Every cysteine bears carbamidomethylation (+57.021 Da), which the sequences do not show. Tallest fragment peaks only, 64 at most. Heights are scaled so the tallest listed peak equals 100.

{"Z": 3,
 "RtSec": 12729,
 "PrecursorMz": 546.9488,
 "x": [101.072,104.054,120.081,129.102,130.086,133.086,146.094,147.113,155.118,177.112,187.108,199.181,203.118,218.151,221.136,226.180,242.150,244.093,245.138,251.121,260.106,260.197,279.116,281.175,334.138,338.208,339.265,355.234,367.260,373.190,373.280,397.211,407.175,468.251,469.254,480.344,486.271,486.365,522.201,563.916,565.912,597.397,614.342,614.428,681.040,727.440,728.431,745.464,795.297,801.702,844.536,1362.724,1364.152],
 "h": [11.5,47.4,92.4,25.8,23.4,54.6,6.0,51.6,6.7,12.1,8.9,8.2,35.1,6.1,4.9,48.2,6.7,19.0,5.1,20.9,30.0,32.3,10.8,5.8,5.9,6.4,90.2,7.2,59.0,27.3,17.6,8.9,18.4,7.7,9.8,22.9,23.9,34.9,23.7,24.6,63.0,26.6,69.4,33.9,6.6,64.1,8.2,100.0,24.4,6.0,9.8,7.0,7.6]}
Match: FMQDASDVMQLLLK
Est. probability: 75%
Other possibilities: FMQDASN[Deamidated]VMQLLLK (15%)
Precursor neutral mass: 1637.825 Da
Annotation for the leading candidate:
mz,ion
147.11,y1
260.20,y2
373.28,y3
486.37,y4
614.43,y5
745.46,y6
844.54,y7
279.12,b2
407.18,b3
522.20,b4
795.30,b7
129.10,y1-H2O
130.09,y1-NH3
597.40,y5-NH3
728.43,y6-NH3
251.12,a2
242.15,QL internal
244.09,QD internal
260.11,MQ internal
355.23,QLL internal
373.19,MQL internal
486.27,MQLL internal
101.07,immonium Q
104.05,immonium M
120.08,immonium F

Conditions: Sampled organism(s): Homo sapiens. Conditions of this sample: material: colorectal tissue, microdissected cells (FFPE); clinical group: adenoma. The protease used was trypsin. Fragmentation = HCD.